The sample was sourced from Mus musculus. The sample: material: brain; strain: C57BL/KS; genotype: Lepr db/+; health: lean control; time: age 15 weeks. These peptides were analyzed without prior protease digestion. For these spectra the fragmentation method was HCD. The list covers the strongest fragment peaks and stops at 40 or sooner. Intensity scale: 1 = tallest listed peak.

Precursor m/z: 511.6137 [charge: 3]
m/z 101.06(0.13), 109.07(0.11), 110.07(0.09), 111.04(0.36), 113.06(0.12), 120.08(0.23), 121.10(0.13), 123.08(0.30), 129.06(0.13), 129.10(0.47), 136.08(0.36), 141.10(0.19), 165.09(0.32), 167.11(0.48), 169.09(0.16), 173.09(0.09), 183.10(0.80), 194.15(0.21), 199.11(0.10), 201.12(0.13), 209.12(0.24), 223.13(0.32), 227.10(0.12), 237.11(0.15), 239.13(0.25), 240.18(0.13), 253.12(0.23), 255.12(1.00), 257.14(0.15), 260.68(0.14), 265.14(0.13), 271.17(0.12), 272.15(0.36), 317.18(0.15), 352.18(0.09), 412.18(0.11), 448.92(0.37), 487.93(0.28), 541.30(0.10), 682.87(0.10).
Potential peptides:
1. APENAPLKSKMIYA 60%
Measured neutral mass: 1531.819 Da
Identified fragments:
136.08 Imm-Y
487.93 y13^3+
253.12 y2
141.10 a2
412.18 b4
682.87 y12^2+